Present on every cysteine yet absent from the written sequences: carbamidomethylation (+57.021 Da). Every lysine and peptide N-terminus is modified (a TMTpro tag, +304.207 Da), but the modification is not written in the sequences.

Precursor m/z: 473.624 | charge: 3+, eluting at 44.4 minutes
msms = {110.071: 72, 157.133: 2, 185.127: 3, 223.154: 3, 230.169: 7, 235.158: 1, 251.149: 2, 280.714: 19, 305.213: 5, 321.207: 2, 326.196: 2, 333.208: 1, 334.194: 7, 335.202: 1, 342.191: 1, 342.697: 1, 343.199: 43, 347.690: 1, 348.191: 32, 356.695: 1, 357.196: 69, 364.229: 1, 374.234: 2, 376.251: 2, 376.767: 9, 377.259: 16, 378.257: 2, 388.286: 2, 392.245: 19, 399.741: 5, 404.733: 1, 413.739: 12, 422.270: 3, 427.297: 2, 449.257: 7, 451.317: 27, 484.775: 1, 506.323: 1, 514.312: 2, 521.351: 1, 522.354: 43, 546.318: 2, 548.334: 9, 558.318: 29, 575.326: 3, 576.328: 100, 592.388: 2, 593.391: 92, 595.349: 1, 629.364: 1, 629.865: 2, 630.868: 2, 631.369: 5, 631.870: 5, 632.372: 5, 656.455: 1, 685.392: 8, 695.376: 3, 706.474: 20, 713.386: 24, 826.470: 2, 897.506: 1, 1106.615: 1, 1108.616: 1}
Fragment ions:
110.071 → imm(H)
157.133 → int(IA-CO)
185.127 → int(IA)
223.154 → int(HI-CO)
251.149 → int(HI)
305.213 → whole tag
348.191 → b(4)-H2O(2+)
357.196 → b(4)(2+)
392.245 → b(1)
404.733 → b(5)-H2O(2+)
413.739 → b(5)(2+)
422.270 → y(5)(2+)
449.257 → b(6)(2+)
451.317 → y(1)
484.775 → b(7)(2+)
514.312 → y(7)(2+)
522.354 → y(2)
548.334 → a(3)
558.318 → b(3)-H2O
576.328 → b(3)
593.391 → y(3)
685.392 → a(4)
695.376 → b(4)-H2O
706.474 → y(4)
713.386 → b(4)
826.470 → b(5)
897.506 → b(6)
Sequences that fit:
1. SPSHIAAK (99%)
Calculated mass: 1417.8538 Da
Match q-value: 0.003
Precursor neutral mass: 1417.850 Da
Cleavage: one end was not made by the enzyme

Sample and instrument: Sample details: fraction: 1. Proteins were proteolysed with trypsin. MS/MS fragmentation: HCD.